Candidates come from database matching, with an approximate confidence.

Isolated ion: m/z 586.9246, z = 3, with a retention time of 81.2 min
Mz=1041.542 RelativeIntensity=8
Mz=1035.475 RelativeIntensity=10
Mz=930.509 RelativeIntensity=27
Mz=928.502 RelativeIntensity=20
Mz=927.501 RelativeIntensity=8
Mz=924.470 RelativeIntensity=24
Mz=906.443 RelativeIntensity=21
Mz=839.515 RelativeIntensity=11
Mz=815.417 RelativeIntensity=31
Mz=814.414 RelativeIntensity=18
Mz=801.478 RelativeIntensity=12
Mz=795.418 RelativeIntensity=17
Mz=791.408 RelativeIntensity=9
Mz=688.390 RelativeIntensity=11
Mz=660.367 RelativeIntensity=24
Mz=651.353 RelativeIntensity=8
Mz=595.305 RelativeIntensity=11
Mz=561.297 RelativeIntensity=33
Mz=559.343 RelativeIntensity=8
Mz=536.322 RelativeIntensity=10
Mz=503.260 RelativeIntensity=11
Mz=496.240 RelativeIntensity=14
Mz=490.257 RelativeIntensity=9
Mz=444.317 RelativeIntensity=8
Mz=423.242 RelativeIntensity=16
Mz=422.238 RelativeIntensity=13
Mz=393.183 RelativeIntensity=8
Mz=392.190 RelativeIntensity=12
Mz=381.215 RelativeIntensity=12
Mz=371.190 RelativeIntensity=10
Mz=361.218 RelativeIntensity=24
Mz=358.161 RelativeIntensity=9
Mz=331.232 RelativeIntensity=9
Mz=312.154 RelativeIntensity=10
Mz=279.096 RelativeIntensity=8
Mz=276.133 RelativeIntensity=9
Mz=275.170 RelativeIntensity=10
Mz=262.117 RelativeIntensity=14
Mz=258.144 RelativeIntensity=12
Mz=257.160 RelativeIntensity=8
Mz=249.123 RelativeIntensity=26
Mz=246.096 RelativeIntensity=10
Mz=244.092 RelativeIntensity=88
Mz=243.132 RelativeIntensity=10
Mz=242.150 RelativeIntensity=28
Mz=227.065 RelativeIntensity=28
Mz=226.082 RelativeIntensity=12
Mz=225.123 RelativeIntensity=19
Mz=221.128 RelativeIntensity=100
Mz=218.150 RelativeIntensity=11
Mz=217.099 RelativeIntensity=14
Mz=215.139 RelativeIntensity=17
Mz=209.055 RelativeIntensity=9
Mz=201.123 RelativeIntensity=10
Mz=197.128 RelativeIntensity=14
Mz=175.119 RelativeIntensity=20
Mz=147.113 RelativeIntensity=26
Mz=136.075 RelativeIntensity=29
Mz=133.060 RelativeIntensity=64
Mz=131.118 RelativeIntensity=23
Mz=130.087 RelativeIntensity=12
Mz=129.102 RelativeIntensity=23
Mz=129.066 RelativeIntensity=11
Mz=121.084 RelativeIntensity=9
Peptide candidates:
1) FNADEFEDMVAEK[Carboxymethyl]R - 0.40
Peaks accounted for:
Mz=1041.542 RelativeIntensity=8 ann=?
Mz=1035.475 RelativeIntensity=10 ann=y8
Mz=930.509 RelativeIntensity=27 ann=?
Mz=928.502 RelativeIntensity=20 ann=?
Mz=927.501 RelativeIntensity=8 ann=?
Mz=924.470 RelativeIntensity=24 ann=?
Mz=906.443 RelativeIntensity=21 ann=y7
Mz=839.515 RelativeIntensity=11 ann=?
Mz=815.417 RelativeIntensity=31 ann=?
Mz=814.414 RelativeIntensity=18 ann=?
Mz=801.478 RelativeIntensity=12 ann=?
Mz=795.418 RelativeIntensity=17 ann=?
Mz=791.408 RelativeIntensity=9 ann=y6
Mz=688.390 RelativeIntensity=11 ann=?
Mz=660.367 RelativeIntensity=24 ann=y5
Mz=651.353 RelativeIntensity=8 ann=?
Mz=595.305 RelativeIntensity=11 ann=?
Mz=561.297 RelativeIntensity=33 ann=y4
Mz=559.343 RelativeIntensity=8 ann=?
Mz=536.322 RelativeIntensity=10 ann=?
Mz=503.260 RelativeIntensity=11 ann=?
Mz=496.240 RelativeIntensity=14 ann=?
Mz=490.257 RelativeIntensity=9 ann=y3
Mz=444.317 RelativeIntensity=8 ann=?
Mz=423.242 RelativeIntensity=16 ann=?
Mz=422.238 RelativeIntensity=13 ann=?
Mz=393.183 RelativeIntensity=8 ann=?
Mz=392.190 RelativeIntensity=12 ann=?
Mz=381.215 RelativeIntensity=12 ann=?
Mz=371.190 RelativeIntensity=10 ann=?
Mz=361.218 RelativeIntensity=24 ann=y2
Mz=358.161 RelativeIntensity=9 ann=?
Mz=331.232 RelativeIntensity=9 ann=?
Mz=312.154 RelativeIntensity=10 ann=?
Mz=279.096 RelativeIntensity=8 ann=?
Mz=276.133 RelativeIntensity=9 ann=?
Mz=275.170 RelativeIntensity=10 ann=?
Mz=262.117 RelativeIntensity=14 ann=b2
Mz=258.144 RelativeIntensity=12 ann=?
Mz=257.160 RelativeIntensity=8 ann=?
Mz=249.123 RelativeIntensity=26 ann=?
Mz=246.096 RelativeIntensity=10 ann=?
Mz=244.092 RelativeIntensity=88 ann=?
Mz=243.132 RelativeIntensity=10 ann=?
Mz=242.150 RelativeIntensity=28 ann=?
Mz=227.065 RelativeIntensity=28 ann=?
Mz=226.082 RelativeIntensity=12 ann=?
Mz=225.123 RelativeIntensity=19 ann=?
Mz=221.128 RelativeIntensity=100 ann=?
Mz=218.150 RelativeIntensity=11 ann=?
Mz=217.099 RelativeIntensity=14 ann=?
Mz=215.139 RelativeIntensity=17 ann=?
Mz=209.055 RelativeIntensity=9 ann=?
Mz=201.123 RelativeIntensity=10 ann=?
Mz=197.128 RelativeIntensity=14 ann=?
Mz=175.119 RelativeIntensity=20 ann=y1
Mz=147.113 RelativeIntensity=26 ann=?
Mz=136.075 RelativeIntensity=29 ann=?
Mz=133.060 RelativeIntensity=64 ann=?
Mz=131.118 RelativeIntensity=23 ann=?
Mz=130.087 RelativeIntensity=12 ann=?
Mz=129.102 RelativeIntensity=23 ann=?
Mz=129.066 RelativeIntensity=11 ann=?
Mz=121.084 RelativeIntensity=9 ann=?

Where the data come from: Species listed for the study: Caenorhabditis elegans and Homo sapiens. Peptides were produced with trypsin as the protease. MS instrument: Q Exactive HF | fragmentation: HCD.